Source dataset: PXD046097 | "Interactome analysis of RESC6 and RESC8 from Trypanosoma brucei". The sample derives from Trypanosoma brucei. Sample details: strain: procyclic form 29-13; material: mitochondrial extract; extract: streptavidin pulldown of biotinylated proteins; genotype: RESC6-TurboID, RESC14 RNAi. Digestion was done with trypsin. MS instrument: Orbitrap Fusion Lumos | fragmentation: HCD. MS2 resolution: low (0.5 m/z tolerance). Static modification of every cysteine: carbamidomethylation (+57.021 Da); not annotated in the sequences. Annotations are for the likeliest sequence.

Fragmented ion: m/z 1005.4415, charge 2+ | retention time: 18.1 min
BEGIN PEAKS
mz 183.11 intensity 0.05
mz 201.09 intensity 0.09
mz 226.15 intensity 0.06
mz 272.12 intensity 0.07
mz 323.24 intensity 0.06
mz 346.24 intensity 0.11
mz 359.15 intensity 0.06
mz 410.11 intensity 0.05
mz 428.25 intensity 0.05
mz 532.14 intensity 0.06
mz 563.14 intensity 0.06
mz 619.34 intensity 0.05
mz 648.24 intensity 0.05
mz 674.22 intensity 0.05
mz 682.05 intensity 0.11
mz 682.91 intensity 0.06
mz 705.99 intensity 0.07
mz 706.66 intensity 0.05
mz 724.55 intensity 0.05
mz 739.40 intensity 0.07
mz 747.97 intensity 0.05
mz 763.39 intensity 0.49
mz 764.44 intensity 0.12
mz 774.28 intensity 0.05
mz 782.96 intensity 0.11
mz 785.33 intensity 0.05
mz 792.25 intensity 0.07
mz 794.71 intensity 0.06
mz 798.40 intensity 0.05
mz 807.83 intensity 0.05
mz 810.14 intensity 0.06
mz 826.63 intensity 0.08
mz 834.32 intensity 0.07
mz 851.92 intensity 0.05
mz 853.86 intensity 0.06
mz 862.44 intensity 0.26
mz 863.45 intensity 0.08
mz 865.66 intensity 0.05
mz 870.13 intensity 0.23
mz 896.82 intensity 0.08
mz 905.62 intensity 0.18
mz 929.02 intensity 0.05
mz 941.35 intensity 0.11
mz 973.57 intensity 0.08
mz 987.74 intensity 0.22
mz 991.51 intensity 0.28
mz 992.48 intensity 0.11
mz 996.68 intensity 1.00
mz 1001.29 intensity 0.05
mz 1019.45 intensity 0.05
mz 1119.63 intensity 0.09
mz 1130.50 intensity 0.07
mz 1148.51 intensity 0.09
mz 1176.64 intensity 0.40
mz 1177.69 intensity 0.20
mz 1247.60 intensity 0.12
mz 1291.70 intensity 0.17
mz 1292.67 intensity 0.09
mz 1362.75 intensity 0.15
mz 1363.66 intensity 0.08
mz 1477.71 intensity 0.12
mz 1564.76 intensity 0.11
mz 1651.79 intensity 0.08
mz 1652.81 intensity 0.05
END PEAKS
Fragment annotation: y3 +GNR at 346.24, y6 +SGE at 619.34, y8 +GS at 763.39, y9 +V at 862.44, y10 +E at 991.51, y11 +K at 1119.63, y12 +G at 1176.64, y13 +D at 1291.70, y14 +A at 1362.75, y14 2+ at 682.05, y15 +D at 1477.71, y15 2+ at 739.40, y16 +S at 1564.76, y16 2+ at 782.96, y17 +S at 1651.79, y17 2+ at 826.63, y18 2+ +S at 870.13, y19 2+ +A at 905.62, y20 2+ +A at 941.35, b2 +EA at 201.09, b4 +AS at 359.15, b7 +SSD at 648.24, b9 +AD at 834.32, b11 +GK at 1019.45, b12 +E at 1148.51, b13 +V at 1247.60, y10-H2O at 973.57, b2-H2O at 183.11, b5-H2O at 428.25, b12-H2O at 1130.50, p-H2O 2+ at 996.68, y8 isotope at 764.44, y9 isotope at 863.45, y10 isotope at 992.48, y12 isotope at 1177.69, y13 isotope at 1292.67, y17 isotope at 1652.81
First choice: EAASSSDADGKEVGSSGEGNR
How sure: 0.99
Competing matches: n/a
Chemical formula: C76H124N26O38 | Theoretical neutral mass: 2008.8570 Da | Precursor error: +5.7 ppm | Explained intensity: 77% | Bond coverage: 15 of 20 | Source protein: Guide RNA binding protein (Tb11.01.4860, Q382K8) | Observed mass: 2008.868 Da | Peptide ends: one end was not made by the enzyme | Stretches of unproven order: G14-S15, S16-E18, G19-R21